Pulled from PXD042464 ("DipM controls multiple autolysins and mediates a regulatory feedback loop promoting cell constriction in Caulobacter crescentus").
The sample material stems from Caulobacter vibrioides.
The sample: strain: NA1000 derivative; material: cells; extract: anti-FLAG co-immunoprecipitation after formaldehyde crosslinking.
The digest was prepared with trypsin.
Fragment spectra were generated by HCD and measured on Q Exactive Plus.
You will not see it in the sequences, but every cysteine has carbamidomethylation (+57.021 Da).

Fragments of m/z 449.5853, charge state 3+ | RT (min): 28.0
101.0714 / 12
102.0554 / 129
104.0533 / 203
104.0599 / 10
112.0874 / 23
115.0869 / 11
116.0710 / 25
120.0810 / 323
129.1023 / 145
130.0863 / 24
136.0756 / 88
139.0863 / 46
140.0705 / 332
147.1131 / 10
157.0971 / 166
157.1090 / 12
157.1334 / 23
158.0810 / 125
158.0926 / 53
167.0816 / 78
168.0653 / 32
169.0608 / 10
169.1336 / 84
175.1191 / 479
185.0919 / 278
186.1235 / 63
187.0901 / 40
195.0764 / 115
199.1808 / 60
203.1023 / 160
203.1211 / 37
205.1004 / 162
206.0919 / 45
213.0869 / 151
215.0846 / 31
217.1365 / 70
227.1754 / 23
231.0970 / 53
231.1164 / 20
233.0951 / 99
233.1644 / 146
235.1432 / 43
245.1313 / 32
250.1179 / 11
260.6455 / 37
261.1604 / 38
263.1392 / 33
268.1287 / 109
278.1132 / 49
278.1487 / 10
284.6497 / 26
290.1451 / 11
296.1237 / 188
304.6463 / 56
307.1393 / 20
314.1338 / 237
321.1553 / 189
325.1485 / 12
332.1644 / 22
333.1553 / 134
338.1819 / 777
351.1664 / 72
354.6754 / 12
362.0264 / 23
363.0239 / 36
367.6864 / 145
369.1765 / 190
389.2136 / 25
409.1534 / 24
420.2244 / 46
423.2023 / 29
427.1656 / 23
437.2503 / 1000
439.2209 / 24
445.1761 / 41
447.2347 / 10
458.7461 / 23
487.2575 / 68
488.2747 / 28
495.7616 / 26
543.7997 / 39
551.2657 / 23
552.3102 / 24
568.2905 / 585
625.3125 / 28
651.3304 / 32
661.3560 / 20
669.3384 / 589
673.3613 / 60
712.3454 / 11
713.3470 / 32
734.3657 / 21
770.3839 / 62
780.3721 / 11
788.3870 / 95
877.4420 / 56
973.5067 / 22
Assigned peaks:
175.12	y1 +R
290.15	y2 +D
389.21	y3 +V
673.36	y6 +GQV
788.39	y7 +D
458.75	y8^2 +K
973.51	y9 +G
487.26	y9^2
543.80	y10^2 +I
261.16	b2 +FL
157.11	y1-18
158.09	y1-17
770.38	y7-18
233.16	a2
101.07	immonium Q
112.09	immonium R-17
120.08	immonium F
Best match: FLIGKDGQVVDR, 0.99
Mods: none; Formula: C60H99N17O18; Calculated mass: 1345.7354 Da; Error: -1.0 ppm; Explained intensity: 16%; Bonds covered: 8 of 11; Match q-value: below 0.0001; From protein: Glutathione peroxidase (CCNA_01804, A0A0H3C8V1); Taxon: Caulobacter vibrioides; Observed mass: 1345.734 Da